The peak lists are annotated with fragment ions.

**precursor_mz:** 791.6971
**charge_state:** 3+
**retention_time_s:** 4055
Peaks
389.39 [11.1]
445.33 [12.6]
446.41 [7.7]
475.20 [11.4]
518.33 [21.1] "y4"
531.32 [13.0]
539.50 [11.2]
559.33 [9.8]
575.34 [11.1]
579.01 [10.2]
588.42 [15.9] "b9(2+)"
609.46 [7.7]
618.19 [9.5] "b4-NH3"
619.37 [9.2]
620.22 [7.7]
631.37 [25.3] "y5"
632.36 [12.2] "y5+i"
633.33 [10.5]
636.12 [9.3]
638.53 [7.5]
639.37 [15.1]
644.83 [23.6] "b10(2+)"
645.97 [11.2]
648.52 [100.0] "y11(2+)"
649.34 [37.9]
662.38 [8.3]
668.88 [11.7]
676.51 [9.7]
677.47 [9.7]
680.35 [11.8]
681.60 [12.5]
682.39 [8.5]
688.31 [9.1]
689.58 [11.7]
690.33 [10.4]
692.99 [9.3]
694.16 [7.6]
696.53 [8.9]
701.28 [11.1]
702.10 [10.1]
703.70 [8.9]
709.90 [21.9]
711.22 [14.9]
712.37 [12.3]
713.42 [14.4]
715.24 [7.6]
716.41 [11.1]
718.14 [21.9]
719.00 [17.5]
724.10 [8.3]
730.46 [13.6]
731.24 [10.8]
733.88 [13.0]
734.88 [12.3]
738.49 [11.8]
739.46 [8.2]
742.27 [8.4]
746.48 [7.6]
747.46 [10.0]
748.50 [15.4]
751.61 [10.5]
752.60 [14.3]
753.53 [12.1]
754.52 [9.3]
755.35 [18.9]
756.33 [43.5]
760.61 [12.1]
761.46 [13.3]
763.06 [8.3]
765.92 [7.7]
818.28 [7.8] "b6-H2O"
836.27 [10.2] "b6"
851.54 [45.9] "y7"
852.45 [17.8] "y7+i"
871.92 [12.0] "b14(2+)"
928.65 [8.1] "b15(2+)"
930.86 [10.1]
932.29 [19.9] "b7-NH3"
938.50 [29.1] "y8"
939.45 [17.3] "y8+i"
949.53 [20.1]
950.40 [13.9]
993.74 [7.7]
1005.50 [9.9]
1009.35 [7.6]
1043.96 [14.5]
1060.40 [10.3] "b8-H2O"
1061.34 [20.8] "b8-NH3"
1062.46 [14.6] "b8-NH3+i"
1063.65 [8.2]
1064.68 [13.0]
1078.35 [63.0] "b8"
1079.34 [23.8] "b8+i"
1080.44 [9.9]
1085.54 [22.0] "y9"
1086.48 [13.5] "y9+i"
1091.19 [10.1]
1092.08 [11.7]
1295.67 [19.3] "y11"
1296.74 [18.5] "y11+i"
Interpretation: QC(cam)C(cam)E(cam)SNLEPLFSGYIETLR
Assignment confidence: possible
Alternative assignments: (cam)-QC(cam)C(cam)ESNLEPLFSGYIETLR (unlikely)
Neutral mass: 2372.069 Da

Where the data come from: The analysed material came from Pseudomonas putida KT2440. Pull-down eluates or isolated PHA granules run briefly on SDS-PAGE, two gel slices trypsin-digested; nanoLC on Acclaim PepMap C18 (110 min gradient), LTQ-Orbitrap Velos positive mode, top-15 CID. Recorded for this sample: strain: KT2440; material: PHA granules; medium: M63 nitrogen-limited minimal medium with 15 mM sodium octanoate; time: 24 hours; extract: sucrose gradient granule isolation. Protease for the digest: trypsin. Acquisition details: instrument LTQ Orbitrap Velos, fragmentation CID. MS2 resolution: low (0.5 m/z tolerance).